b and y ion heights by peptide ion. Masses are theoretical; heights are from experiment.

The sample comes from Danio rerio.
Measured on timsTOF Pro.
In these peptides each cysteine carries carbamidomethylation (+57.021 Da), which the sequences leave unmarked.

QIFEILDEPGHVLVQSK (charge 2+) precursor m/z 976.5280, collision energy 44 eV
242.150 = 51 b2, 362.203 = 12 y3, 389.218 = 55 b3
461.272 = 70 y4, 518.261 = 45 b4, 574.356 = 65 y5
631.345 = 15 b5, 673.424 = 100 y6, 810.483 = 49 y7
859.456 = 15 b7, 867.505 = 31 y8, 964.557 = 42 y9
988.499 = 55 b8, 1093.600 = 53 y10, 1142.573 = 14 b10
1208.627 = 49 y11, 1321.711 = 12 y12, 1378.700 = 12 b12
1590.853 = 12 b14

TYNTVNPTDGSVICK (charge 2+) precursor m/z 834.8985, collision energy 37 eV
265.118 = 70 b2, 307.143 = 97 y2, 379.161 = 100 b3
420.228 = 48 y3, 480.209 = 81 b4, 519.296 = 46 y4
579.277 = 51 b5, 606.328 = 47 y5, 663.349 = 33 y6
693.320 = 15 b6, 778.376 = 40 y7, 879.424 = 27 y8
976.477 = 35 y9, 1090.520 = 48 y10, 1189.588 = 27 y11
1290.636 = 12 y12

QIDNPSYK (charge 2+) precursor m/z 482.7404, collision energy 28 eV
310.176 = 11 y2, 397.208 = 11 y3, 471.220 = 7 b4
494.261 = 100 y4, 568.273 = 9 b5, 608.304 = 22 y5
655.305 = 11 b6, 723.331 = 45 y6, 818.368 = 4 b7
836.415 = 6 y7

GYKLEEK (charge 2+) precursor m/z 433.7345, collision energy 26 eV
276.155 = 42 y2, 349.187 = 7 b3, 405.198 = 18 y3
462.271 = 18 b4, 518.282 = 100 y4, 591.314 = 22 b5
646.377 = 57 y5, 720.356 = 8 b6, 809.440 = 2 y6